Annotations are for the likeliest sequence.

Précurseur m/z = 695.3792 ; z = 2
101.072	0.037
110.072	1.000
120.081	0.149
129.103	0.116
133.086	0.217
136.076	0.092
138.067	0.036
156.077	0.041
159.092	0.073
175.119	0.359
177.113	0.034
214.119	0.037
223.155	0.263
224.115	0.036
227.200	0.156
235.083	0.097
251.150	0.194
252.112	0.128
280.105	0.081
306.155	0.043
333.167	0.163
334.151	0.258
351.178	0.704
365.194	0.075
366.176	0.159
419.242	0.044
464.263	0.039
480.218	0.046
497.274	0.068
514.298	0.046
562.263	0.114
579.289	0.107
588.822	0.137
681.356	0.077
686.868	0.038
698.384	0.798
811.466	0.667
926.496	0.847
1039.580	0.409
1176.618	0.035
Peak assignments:
m/z 175.119: y1+ +R
m/z 514.298: y4+ +PIE
m/z 698.384: y6+ +PS
m/z 811.466: y7+ +L
m/z 926.496: y8+ +D
m/z 1039.580: y9+ +I
m/z 588.822: y10++ +H
m/z 214.119: b2+ +VN
m/z 351.178: b3+ +H
m/z 464.263: b4+ +I
m/z 579.289: b5+ +D
m/z 497.274: y4-NH3+
m/z 681.356: y6-NH3+
m/z 333.167: b3-H2O+
m/z 334.151: b3-NH3+
m/z 562.263: b5-NH3+
m/z 686.868: precursor-NH3++
m/z 223.155: int. HI-CO
m/z 224.115: int. NH-CO
m/z 251.150: int. HI
m/z 252.112: int. NH
m/z 365.194: int. NHI
m/z 366.176: int. HID
m/z 480.218: int. NHID
m/z 110.072: immonium H
Putative peptide: VNHIDLPSPIER (confidence 0.99)
PTMs: none
Elemental formula: C61H100N18O19
Residues whose order the peaks leave open: V1-N2, P7-S8, P9-E11

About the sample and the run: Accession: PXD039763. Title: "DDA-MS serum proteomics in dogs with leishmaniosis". Taxon: Canis lupus familiaris. Sample conditions: material: serum; extract: SCX elution 100 mM NH4HCO3. Digest: trypsin. Which instrument? Q Exactive.